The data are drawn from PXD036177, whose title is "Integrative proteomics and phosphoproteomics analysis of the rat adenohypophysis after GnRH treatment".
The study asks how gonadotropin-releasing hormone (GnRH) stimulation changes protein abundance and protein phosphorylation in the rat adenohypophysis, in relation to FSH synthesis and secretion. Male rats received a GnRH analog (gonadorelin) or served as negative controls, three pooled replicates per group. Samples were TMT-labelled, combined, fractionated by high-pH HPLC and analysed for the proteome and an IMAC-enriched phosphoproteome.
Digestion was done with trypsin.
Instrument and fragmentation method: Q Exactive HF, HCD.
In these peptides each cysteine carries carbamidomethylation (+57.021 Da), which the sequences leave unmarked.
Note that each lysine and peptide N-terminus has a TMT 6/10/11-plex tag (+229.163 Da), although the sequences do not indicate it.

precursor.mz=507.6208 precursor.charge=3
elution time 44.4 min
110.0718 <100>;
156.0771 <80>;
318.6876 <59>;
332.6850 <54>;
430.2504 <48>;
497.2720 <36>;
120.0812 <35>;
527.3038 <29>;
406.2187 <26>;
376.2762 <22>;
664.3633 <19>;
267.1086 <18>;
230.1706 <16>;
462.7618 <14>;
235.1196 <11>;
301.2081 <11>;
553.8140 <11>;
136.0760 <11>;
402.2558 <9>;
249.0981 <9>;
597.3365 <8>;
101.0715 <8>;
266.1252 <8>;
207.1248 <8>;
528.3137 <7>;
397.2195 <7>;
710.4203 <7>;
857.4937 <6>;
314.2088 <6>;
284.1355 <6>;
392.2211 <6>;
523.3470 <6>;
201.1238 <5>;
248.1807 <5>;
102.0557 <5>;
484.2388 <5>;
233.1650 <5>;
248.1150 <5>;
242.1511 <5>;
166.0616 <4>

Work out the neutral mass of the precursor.
Multiplying (m/z − 1.00728) by 3 gives a neutral mass of 1519.841 Da.

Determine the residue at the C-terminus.
Histidine, written H.

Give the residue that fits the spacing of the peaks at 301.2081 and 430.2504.
The peaks are 129.0423 apart, matching glutamate (E) with residue mass 129.0426.

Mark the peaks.
156.08 y1+ +H; 284.14 y2+ +Q; 397.22 y3+ +L; 597.34 y5+ +SI; 710.42 y6+ +L; 857.49 y7+ +F; 301.21 b1+ +A; 430.25 b2+ +E; 527.30 b3+ +P; 664.36 b4+ +H; 332.69 b4++; 406.22 b5++ +F; 462.76 b6++ +L; 266.13 y2-H2O+; 267.11 y2-NH3+; 497.27 b7-H2O++; 553.81 b8-H2O++; 402.26 a2+; 201.12 LS internal; 207.12 PH-CO internal; 235.12 PH internal; 242.15 LQ internal; 314.21 LSI internal; 101.07 Q immonium; 102.06 E immonium; 110.07 H immonium; 120.08 F immonium; 230.17 cleaved tag

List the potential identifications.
{"AEPHFLSILQH": "99%"}

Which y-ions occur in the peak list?
y1, y2, y3, y5, y6 and y7.

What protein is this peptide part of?
Protein diaphanous homolog 1 (Diaph1, F1M775), residues 406 to 416 (not unique: other genes encoding it, 1).